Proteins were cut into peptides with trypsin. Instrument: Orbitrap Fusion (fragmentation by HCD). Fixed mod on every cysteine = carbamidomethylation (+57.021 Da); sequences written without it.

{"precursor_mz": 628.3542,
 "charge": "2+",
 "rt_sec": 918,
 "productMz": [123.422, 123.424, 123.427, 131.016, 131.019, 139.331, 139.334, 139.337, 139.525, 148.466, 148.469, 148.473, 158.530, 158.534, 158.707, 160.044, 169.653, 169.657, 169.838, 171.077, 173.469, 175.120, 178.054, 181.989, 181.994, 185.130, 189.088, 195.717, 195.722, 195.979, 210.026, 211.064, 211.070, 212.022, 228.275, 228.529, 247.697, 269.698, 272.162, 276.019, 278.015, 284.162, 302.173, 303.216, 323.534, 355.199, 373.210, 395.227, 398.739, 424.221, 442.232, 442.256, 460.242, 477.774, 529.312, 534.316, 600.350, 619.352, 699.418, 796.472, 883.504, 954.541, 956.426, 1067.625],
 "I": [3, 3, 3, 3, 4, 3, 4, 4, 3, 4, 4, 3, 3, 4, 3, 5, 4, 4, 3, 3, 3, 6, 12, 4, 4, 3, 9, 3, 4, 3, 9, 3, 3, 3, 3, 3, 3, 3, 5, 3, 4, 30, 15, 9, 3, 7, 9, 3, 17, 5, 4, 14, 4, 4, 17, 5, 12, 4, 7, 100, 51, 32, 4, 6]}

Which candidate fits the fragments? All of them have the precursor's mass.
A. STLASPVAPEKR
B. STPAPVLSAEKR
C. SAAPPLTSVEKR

The answer is A. Matched b and y fragment ions: 17 for A, 5 for B and 3 for C.

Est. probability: 99%
Labelled peaks:
mz,ion
175.120,y1
303.216,y2
529.312,y4
600.350,y5
699.418,y6
796.472,y7
398.739,y7^2+
883.504,y8
442.256,y8^2+
954.541,y9
477.774,y9^2+
1067.625,y10
534.316,y10^2+
189.088,b2
302.173,b3
373.210,b4
460.242,b5
171.077,b2-H2O
284.162,b3-H2O
355.199,b4-H2O
442.232,b5-H2O
619.352,p-H2O^2+
185.130,int LA
272.162,int LAS